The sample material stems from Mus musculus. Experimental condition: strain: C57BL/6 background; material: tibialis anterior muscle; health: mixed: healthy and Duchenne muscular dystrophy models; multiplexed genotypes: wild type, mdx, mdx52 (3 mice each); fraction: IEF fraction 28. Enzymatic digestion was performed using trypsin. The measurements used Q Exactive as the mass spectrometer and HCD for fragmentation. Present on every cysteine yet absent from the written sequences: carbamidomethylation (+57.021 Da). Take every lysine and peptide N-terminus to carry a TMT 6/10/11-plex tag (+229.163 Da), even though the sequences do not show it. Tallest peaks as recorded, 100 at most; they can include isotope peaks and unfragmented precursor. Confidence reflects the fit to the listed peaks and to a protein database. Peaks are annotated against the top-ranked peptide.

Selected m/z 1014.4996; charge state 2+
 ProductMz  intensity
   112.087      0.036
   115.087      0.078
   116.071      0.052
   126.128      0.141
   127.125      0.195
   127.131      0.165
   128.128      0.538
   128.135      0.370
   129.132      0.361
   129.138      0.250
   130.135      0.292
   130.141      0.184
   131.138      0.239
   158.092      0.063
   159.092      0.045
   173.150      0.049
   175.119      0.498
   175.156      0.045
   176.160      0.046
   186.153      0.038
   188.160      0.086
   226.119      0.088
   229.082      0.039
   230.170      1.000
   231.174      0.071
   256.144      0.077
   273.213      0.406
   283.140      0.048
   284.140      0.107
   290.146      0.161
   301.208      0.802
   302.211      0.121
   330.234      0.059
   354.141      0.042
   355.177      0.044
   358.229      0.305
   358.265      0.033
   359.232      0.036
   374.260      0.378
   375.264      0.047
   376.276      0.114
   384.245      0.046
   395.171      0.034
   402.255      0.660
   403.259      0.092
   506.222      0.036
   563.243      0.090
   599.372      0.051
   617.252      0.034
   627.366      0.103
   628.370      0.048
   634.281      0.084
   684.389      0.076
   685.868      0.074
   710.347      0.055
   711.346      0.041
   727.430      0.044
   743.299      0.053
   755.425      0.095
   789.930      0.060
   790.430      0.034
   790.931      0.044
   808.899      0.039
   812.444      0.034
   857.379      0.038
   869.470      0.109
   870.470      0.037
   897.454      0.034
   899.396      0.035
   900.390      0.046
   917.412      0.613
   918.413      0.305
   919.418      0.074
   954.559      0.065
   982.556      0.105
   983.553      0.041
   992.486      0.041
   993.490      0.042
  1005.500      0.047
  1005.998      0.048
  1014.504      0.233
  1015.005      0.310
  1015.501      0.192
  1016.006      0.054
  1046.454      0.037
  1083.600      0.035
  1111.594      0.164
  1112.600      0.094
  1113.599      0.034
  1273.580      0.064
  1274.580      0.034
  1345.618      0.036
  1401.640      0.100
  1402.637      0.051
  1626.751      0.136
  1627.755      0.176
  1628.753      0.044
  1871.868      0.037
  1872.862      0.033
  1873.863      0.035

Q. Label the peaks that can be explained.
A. 112.087 (immonium R-NH3), 126.128 (tag reporter), 127.125 (tag reporter), 127.131 (tag reporter), 128.128 (tag reporter), 128.135 (tag reporter), 129.132 (tag reporter), 129.138 (tag reporter), 130.135 (tag reporter), 130.141 (tag reporter), 131.138 (tag reporter), 158.092 (y1-NH3), 159.092 (immonium W), 175.119 (y1), 226.119 (int PQ), 230.170 (whole tag), 231.174 (whole tag 13C), 256.144 (int PW-CO), 273.213 (a1), 283.140 (int PQG), 284.140 (int PW), 290.146 (y2), 301.208 (b1), 302.211 (b1 13C), 355.177 (int PWA), 374.260 (a2), 375.264 (a2 13C), 384.245 (b2-H2O), 402.255 (b2), 403.259 (b2 13C), 506.222 (y4), 563.243 (y5), 599.372 (a4), 617.252 (y6-NH3), 627.366 (b4), 628.370 (b4 13C), 634.281 (y6), 684.389 (b5), 727.430 (a6), 755.425 (b6), 812.444 (b7), 869.470 (b8), 870.470 (b8 13C), 899.396 (y8-H2O), 900.390 (y8-NH3), 917.412 (y8), 918.413 (y8 13C), 919.418 (y8 13C2), 954.559 (a9), 982.556 (b9), 983.553 (b9 13C), 1005.500 (precursor-H2O++), 1005.998 (precursor-H2O++ 13C), 1014.504 (precursor++), 1015.005 (precursor++ 13C), 1015.501 (precursor++ 13C2), 1016.006 (precursor++ 13C3), 1046.454 (y9), 1083.600 (a10), 1111.594 (b10), 1112.600 (b10 13C), 1113.599 (b10 13C2), 1273.580 (y12), 1274.580 (y12 13C), 1401.640 (y14), 1402.637 (y14 13C), 1626.751 (y16), 1627.755 (y16 13C), 1628.753 (y16 13C2)

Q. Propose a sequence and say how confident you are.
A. ATPQGAGGLEPWAGSEDR - 99%